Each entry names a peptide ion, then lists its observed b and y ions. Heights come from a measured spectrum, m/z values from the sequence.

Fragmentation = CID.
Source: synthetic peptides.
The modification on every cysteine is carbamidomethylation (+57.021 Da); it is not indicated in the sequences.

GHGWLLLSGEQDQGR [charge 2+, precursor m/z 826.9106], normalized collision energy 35
232.140	1	y2
252.109	3	b3
360.199	14	y3
389.224	1	b7 2+
395.178	1	y7 2+
438.188	8	b4
461.251	1	b9 2+
475.226	6	y4
495.236	1	y9 2+
551.273	31	b5
589.801	1	b11 2+
603.284	11	y5
608.320	1	y11 2+
647.315	2	b12 2+
664.357	50	b6
701.360	1	y12 2+
729.870	4	y13 2+
732.327	12	y6
739.855	1	b14 2+
777.441	69	b7
789.349	69	y7
798.400	5	y14 2+
864.473	40	b8
876.381	100	y8
921.494	6	b9
989.465	78	y9
1050.537	10	b10
1102.549	62	y10
1178.595	8	b11
1215.633	36	y11
1293.622	19	b12
1401.712	8	y12
1421.681	5	b13
1458.734	39	y13
1478.702	2	b14

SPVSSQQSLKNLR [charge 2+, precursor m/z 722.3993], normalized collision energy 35
284.160	13	b3
288.203	9	y2
365.732	1	y6 2+
371.193	9	b4
402.246	38	y3
429.761	2	y7 2+
458.225	3	b5
493.791	2	y8 2+
530.341	40	y4
537.307	15	y9 2+
578.801	3	b11 2+
580.823	100	y10 2+
586.283	12	b6
630.357	37	y11 2+
635.344	5	b12 2+
643.425	21	y5
678.883	38	y12 2+
714.342	33	b7
730.457	53	y6
801.374	6	b8
858.516	51	y7
914.458	10	b9
986.574	33	y8
1042.553	9	b10
1073.606	42	y9
1156.596	7	b11
1160.638	66	y10
1259.707	14	y11
1269.680	12	b12
1356.759	1	y12

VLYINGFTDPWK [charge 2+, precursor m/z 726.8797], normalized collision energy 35
213.160	5	b2
333.192	3	y2
376.223	27	b3
397.198	1	y6 2+
430.245	34	y3
482.730	2	y8 2+
489.307	12	b4
539.272	1	y9 2+
545.272	21	y4
603.350	13	b5
620.803	74	y10 2+
646.320	23	y5
660.372	4	b6
677.346	12	y11 2+
793.388	17	y6
807.440	8	b7
850.409	50	y7
908.488	7	b8
964.452	100	y8
1023.515	24	b9
1077.536	45	y9
1120.567	1	b10
1240.600	60	y10
1306.647	6	b11
1353.684	1	y11

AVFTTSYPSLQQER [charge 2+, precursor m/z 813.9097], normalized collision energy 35
304.162	1	y2
429.227	1	y7 2+
432.220	1	y3
510.759	1	y8 2+
604.799	1	y10 2+
607.309	6	b6
673.363	4	y5
760.395	13	y6
778.391	8	y13 2+
857.448	100	y7
867.425	3	b8
954.457	1	b9
1020.511	81	y8
1067.541	5	b10
1107.543	62	y9
1195.599	5	b11
1208.591	22	y10
1309.638	9	y11
1323.658	3	b12
1452.701	3	b13
1456.707	2	y12

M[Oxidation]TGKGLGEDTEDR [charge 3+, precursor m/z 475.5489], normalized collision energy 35
175.119	15	y1
210.098	1	y3 2+
217.607	4	b4 2+
246.118	1	b5 2+
249.090	14	b2
260.622	16	y4 2+
290.146	49	y2
306.112	1	b3
331.171	3	b7 2+
382.656	7	y6 2+
411.167	12	y7 2+
419.188	53	y3
453.205	18	b9 2+
491.228	1	b5
496.220	8	y9 2+
503.729	15	b10 2+
520.236	60	y4
560.267	12	y10 2+
568.250	5	b11 2+
588.778	60	y11 2+
604.312	13	b6
625.764	7	b12 2+
635.263	100	y5
639.302	19	y12 2+
661.334	5	b7
764.306	6	y6
790.376	8	b8
821.327	13	y7
905.403	3	b9
934.411	1	y8
991.433	4	y9
1006.451	1	b10
1119.528	1	y10
1135.494	1	b11

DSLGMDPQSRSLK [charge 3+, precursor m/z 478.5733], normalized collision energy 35
147.113	1	y1
174.118	1	y3 2+
203.066	7	b2
252.169	1	y4 2+
260.197	1	y2
295.685	1	y5 2+
316.150	4	b3
347.229	1	y3
373.172	3	b4
408.240	12	y7 2+
465.754	6	y8 2+
503.330	1	y4
504.212	1	b5
531.274	15	y9 2+
544.245	1	b10 2+
559.785	100	y10 2+
587.761	2	b11 2+
590.362	1	y5
616.327	72	y11 2+
619.239	2	b6
644.304	1	b12 2+
659.843	1	y12 2+
716.292	1	b7
718.421	1	y6
815.473	1	y7
844.351	1	b8
1087.484	1	b10

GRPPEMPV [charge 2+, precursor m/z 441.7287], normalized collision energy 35
214.130	10	b2
215.139	77	y2
269.143	2	b5 2+
311.183	7	b3
334.663	6	b6 2+
346.180	16	y3
383.189	100	b7 2+
408.235	4	b4
413.218	92	y7 2+
537.278	13	b5
572.275	3	y5
668.318	85	b6
669.328	46	y6
765.371	11	b7
825.429	1	y7